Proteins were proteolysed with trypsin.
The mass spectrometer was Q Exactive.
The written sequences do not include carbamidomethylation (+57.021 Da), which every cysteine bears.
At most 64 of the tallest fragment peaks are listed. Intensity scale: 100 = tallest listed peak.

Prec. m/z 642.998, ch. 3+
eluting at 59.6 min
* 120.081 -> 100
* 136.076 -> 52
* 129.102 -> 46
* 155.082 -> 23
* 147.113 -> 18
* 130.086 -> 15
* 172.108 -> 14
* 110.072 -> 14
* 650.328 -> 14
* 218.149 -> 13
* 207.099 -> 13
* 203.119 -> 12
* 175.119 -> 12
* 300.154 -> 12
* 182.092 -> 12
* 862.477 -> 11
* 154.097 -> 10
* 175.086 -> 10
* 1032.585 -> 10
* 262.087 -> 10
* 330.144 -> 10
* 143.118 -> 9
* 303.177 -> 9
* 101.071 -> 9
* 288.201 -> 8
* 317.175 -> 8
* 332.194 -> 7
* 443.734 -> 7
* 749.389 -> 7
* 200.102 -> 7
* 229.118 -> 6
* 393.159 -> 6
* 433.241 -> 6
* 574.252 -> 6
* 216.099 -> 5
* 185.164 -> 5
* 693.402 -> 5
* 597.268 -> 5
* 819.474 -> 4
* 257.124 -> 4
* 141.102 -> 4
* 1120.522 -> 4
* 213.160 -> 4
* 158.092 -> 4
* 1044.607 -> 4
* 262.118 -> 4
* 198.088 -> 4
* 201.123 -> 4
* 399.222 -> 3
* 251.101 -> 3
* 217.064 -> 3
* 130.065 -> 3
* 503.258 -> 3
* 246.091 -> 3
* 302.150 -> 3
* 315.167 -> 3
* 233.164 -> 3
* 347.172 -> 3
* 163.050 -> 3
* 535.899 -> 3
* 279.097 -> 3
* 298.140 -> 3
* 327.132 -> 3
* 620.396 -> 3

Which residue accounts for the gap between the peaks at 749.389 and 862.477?
The gap equals 113.088 and corresponds to leucine or isoleucine (L/I), which has a residue mass of 113.084.

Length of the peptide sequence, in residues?
Number of residues: 16.

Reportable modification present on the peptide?
Yes, modified as follows: oxidation on M1.

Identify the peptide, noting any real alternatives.
M(ox)NINDYKGILVFAEQR
Confidence in the match: 0.99

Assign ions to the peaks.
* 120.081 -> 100 immonium F
* 136.076 -> 52 immonium Y
* 129.102 -> 46 n/a
* 155.082 -> 23 n/a
* 147.113 -> 18 n/a
* 130.086 -> 15 n/a
* 172.108 -> 14 n/a
* 110.072 -> 14 n/a
* 650.328 -> 14 y5
* 218.149 -> 13 n/a
* 207.099 -> 13 n/a
* 203.119 -> 12 n/a
* 175.119 -> 12 y1
* 300.154 -> 12 n/a
* 182.092 -> 12 n/a
* 862.477 -> 11 y7
* 154.097 -> 10 n/a
* 175.086 -> 10 n/a
* 1032.585 -> 10 y9
* 262.087 -> 10 b2
* 330.144 -> 10 n/a
* 143.118 -> 9 n/a
* 303.177 -> 9 y2
* 101.071 -> 9 immonium Q
* 288.201 -> 8 n/a
* 317.175 -> 8 n/a
* 332.194 -> 7 n/a
* 443.734 -> 7 n/a
* 749.389 -> 7 y6
* 200.102 -> 7 n/a
* 229.118 -> 6 n/a
* 393.159 -> 6 n/a
* 433.241 -> 6 n/a
* 574.252 -> 6 n/a
* 216.099 -> 5 n/a
* 185.164 -> 5 n/a
* 693.402 -> 5 n/a
* 597.268 -> 5 n/a
* 819.474 -> 4 n/a
* 257.124 -> 4 n/a
* 141.102 -> 4 n/a
* 1120.522 -> 4 n/a
* 213.160 -> 4 n/a
* 158.092 -> 4 y1-NH3
* 1044.607 -> 4 n/a
* 262.118 -> 4 n/a
* 198.088 -> 4 b2-CH4SO
* 201.123 -> 4 n/a
* 399.222 -> 3 n/a
* 251.101 -> 3 n/a
* 217.064 -> 3 n/a
* 130.065 -> 3 n/a
* 503.258 -> 3 y4
* 246.091 -> 3 n/a
* 302.150 -> 3 n/a
* 315.167 -> 3 n/a
* 233.164 -> 3 n/a
* 347.172 -> 3 a3
* 163.050 -> 3 n/a
* 535.899 -> 3 n/a
* 279.097 -> 3 n/a
* 298.140 -> 3 n/a
* 327.132 -> 3 n/a
* 620.396 -> 3 n/a

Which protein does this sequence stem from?
Electron transfer flavoprotein subunit alpha (etfA, A0A0B7GWC8, Treponema phagedenis), residues 1 to 16.

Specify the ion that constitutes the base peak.
m/z 120.081 is due to immonium F, that is, the immonium ion of phenylalanine.